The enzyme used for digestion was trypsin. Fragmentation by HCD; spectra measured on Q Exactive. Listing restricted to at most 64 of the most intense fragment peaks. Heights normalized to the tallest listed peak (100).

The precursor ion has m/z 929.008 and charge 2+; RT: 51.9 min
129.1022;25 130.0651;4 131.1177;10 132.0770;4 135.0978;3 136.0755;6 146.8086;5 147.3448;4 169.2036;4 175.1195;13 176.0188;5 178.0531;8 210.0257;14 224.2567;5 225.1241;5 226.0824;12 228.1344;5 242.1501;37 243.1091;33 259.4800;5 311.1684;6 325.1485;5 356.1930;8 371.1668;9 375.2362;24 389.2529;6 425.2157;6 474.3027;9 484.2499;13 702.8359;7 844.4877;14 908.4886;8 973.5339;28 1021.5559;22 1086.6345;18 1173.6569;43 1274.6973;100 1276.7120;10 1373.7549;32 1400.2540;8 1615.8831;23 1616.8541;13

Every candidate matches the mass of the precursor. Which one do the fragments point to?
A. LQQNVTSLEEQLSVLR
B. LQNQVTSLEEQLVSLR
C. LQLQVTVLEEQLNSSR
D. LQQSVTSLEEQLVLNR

LQNQVTSLEEQLVSLR, choice B. Number of matched b and y ions: 11 for A, 13 for B, 3 for C and 3 for D.

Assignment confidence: 99%
Matched peaks: {"175.1195": "y1", "375.2362": "y3", "474.3027": "y4", "844.4877": "y7", "973.5339": "y8", "1086.6345": "y9", "1173.6569": "y10", "1274.6973": "y11", "1373.7549": "y12", "1615.8831": "y14", "242.1501": "b2", "356.1930": "b3", "484.2499": "b4", "225.1241": "b2-NH3", "228.1344": "int QV", "243.1091": "int QN", "371.1668": "int QNQ"}